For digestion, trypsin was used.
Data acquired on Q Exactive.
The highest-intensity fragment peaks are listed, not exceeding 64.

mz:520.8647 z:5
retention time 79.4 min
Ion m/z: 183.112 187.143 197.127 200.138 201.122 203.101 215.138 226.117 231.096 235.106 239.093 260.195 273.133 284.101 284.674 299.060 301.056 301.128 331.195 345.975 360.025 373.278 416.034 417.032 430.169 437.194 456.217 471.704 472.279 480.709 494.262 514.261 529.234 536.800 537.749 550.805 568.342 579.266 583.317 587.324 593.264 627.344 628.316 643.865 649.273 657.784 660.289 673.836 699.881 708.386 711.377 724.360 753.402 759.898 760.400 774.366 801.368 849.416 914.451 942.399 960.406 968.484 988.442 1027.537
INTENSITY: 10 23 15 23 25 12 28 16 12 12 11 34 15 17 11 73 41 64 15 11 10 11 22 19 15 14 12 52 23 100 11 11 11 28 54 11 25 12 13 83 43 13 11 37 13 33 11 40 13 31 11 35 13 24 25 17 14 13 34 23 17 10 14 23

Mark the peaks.
m/z 187.143: y3^2
m/z 197.127: internal LT-H2O
m/z 203.101: internal ET-CO
m/z 215.138: internal LT
m/z 226.117: internal PQ
m/z 231.096: internal ET
m/z 260.195: y2
m/z 273.133: a2
m/z 301.128: b2
m/z 373.278: y3
m/z 430.169: b3
m/z 437.194: b7^2
m/z 471.704: b8-H2O^2
m/z 472.279: y8^2
m/z 480.709: b8^2
m/z 529.234: b9^2
m/z 536.800: y9^2
m/z 587.324: y10^2
m/z 593.264: b10^2
m/z 643.865: y11^2
m/z 649.273: b11-NH3^2
m/z 657.784: b11^2
m/z 708.386: y12^2
m/z 942.399: b8-H2O
m/z 960.406: b8

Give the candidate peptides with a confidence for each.
1. YHEGRETSPQELTEADREVLLK [99%]